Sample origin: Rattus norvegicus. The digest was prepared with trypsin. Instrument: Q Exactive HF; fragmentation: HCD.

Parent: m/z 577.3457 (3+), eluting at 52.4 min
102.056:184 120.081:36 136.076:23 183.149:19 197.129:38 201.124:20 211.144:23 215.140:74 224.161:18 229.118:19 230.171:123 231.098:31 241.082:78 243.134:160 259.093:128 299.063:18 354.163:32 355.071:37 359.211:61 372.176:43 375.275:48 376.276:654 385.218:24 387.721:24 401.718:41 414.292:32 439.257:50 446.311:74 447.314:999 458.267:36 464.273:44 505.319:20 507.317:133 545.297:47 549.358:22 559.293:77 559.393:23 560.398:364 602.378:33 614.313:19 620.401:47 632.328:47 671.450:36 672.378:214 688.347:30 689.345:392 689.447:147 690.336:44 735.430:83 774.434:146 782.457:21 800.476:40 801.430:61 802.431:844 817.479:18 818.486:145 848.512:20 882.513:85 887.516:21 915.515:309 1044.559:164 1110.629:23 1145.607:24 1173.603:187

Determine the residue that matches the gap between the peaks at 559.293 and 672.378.
A residue mass of 113.084, that of leucine or isoleucine (L/I), matches the observed gap of 113.085.

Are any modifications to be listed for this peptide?
Reportable modification: yes; a TMT 6/10/11-plex tag on the N-terminus and a TMT 6/10/11-plex tag on K11.

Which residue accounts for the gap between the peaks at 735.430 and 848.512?
A gap of 113.082 fits leucine or isoleucine (L/I), residue mass 113.084.

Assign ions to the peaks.
376.28 -> y(1) | 507.32 -> y(2) | 620.40 -> y(3) | 735.43 -> y(4) | 848.51 -> y(5) | 359.21 -> b(1) | 559.29 -> b(3) | 672.38 -> b(4) | 882.51 -> b(6) | 1110.63 -> b(8) | 102.06 -> imm. E | 230.17 -> cleaved tag

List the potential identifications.
[TMT6plex]-EAELPLIDLMK[TMT6plex]
Assignment confidence: 99%

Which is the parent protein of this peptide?
E1A-binding protein p400 (Ep400, A0A0G2JU09), residues 977 to 987.

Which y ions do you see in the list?
y1, y2, y3, y4 and y5.

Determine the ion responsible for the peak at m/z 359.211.
The annotation at m/z 359.211 is b(1), which stands for the first residue (E), charge 1+.

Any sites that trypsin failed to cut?
There are none.